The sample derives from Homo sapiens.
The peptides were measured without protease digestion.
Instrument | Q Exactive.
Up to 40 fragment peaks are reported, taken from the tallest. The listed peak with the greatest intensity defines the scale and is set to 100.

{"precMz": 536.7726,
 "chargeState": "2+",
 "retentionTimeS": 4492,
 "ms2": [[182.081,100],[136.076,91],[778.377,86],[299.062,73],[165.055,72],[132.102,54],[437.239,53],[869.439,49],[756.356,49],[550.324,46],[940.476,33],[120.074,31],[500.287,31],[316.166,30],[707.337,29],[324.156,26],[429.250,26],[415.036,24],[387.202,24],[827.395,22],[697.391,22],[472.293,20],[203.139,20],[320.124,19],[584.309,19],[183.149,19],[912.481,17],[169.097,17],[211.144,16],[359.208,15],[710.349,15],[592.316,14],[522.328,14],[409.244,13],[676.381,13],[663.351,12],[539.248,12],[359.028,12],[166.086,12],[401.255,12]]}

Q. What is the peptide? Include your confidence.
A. {"APAFLYDIY": "98%"}

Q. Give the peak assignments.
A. {"182.081": "y1", "169.097": "b2", "387.202": "b4", "500.287": "b5", "663.351": "b6", "778.377": "b7", "359.208": "a4", "472.293": "a5", "316.166": "int. PAF", "429.250": "int. PAFL", "539.248": "int. FLYD", "592.316": "int. PAFLY", "707.337": "int. PAFLYD", "136.076": "imm(Y)"}

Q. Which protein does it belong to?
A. Fatty acyl-CoA reductase 1 (FAR1, Q8WVX9), residues 359 to 367.

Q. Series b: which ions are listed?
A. b2, b4, b5, b6 and b7.

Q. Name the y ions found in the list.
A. y1.

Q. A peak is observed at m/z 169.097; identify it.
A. m/z 169.097 is labelled b2, which refers to the first 2 residues (AP), charge 1+.